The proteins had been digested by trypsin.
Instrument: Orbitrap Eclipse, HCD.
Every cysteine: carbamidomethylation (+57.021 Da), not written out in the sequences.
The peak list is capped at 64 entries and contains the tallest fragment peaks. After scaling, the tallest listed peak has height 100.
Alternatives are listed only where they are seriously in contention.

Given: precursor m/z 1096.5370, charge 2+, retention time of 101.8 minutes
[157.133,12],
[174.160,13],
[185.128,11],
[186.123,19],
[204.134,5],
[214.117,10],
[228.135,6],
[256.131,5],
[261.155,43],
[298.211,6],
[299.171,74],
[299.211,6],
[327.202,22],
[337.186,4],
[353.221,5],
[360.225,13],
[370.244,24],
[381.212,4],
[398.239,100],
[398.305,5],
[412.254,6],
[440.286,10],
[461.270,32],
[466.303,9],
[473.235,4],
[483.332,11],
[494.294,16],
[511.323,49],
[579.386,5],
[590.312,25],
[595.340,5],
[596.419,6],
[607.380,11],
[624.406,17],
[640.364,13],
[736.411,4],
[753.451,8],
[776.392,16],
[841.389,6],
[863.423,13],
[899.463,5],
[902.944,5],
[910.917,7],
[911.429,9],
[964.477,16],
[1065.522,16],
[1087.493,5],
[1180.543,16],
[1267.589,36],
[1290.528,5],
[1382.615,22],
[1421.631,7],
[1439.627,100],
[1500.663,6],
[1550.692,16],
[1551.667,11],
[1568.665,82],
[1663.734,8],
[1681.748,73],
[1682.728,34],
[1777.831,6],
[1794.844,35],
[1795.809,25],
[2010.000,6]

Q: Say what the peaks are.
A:
| m/z | ion |
|---|---|
| 157.133 | a2 |
| 185.128 | b2 |
| 186.123 | y2-H2O |
| 204.134 | y2 |
| 214.117 | internal-NV |
| 228.135 | internal-IN |
| 261.155 | y3 |
| 299.171 | b3 |
| 327.202 | internal-INV |
| 360.225 | y4 |
| 370.244 | a4 |
| 381.212 | b4-NH3 |
| 398.239 | b4 |
| 440.286 | internal-INVL |
| 461.270 | y5 |
| 483.332 | a5 |
| 494.294 | b5-NH3 |
| 511.323 | b5 |
| 590.312 | y6 |
| 607.380 | b6-NH3 |
| 624.406 | b6 |
| 753.451 | b7 |
| 776.392 | y7 |
| 841.389 | y16++ |
| 863.423 | y8 |
| 964.477 | y9 |
| 1065.522 | y10 |
| 1180.543 | y11 |
| 1267.589 | y12 |
| 1382.615 | y13 |
| 1421.631 | y14-H2O |
| 1439.627 | y14 |
| 1568.665 | y15 |
| 1663.734 | y16-H2O |
| 1681.748 | y16 |
| 1777.831 | y17-NH3 |
| 1794.844 | y17 |

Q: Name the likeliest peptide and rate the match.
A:
#1 AINVLLEGDSDTTSWETVGGK (firm)

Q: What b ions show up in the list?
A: b2, b3, b4, b5, b6 and b7.

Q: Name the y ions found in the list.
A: y2, y3, y4, y5, y6, y7, y8, y9, y10, y11, y12, y13, y14, y15, y16 and y17.

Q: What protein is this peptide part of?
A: Ubiquitin-associated protein 2 (Ubap2, A0A8C2MDT5), residues 85 to 105; number of other genes with the same peptide: 1.

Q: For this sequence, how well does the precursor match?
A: The deviation from the calculated m/z of 1096.5395 is -2.3 ppm.